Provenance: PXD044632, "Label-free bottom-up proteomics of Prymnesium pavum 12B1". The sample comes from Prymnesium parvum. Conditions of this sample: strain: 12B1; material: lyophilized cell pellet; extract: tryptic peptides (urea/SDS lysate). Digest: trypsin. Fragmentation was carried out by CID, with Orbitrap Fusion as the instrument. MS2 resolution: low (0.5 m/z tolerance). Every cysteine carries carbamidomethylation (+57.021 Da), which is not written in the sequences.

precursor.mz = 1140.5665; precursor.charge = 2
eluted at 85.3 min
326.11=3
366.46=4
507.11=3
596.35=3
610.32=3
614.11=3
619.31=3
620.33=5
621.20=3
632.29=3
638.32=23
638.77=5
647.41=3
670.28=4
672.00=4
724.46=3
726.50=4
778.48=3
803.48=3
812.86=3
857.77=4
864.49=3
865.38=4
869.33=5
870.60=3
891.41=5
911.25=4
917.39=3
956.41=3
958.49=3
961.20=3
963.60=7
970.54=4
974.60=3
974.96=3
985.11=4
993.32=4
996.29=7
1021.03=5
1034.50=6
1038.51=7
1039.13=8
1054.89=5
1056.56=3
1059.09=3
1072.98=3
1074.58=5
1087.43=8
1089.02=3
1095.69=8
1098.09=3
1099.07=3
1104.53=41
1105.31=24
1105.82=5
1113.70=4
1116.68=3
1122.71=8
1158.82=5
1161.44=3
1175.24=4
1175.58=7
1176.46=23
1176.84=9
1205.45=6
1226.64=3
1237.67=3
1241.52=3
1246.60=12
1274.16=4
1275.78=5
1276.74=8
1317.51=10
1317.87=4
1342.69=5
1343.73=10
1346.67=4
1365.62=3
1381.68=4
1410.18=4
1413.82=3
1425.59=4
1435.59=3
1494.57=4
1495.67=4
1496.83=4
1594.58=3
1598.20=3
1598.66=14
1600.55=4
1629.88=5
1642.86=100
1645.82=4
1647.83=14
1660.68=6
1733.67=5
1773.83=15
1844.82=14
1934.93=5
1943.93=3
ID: APAPVAMPEVAAAPAASMTEAQAK, 0.99
Modifications: none
Precursor mass error: -4.6 ppm
Bonds covered: 15 of 23
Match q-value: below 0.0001
Source protein: Uncharacterized protein (AB1Y20_006773, A0AB34IZA0)
Residues: 60-83
Taxon: Prymnesium parvum
Neutral mass: 2279.118 Da
Ions assigned: a7 at 610.32, b7-H2O at 620.33, b7 at 638.32, y6 at 647.41, y7 at 778.48, b9 at 864.49, y8 at 865.38, y21++ at 1021.03, b11 at 1034.50, y22++ at 1056.56, y11 at 1104.53, y12 at 1175.58, b13 at 1176.46, y13 at 1246.60, y14 at 1317.51, y17 at 1642.86, y18 at 1773.83, y19 at 1844.82, b21 at 1934.93, y20 at 1943.93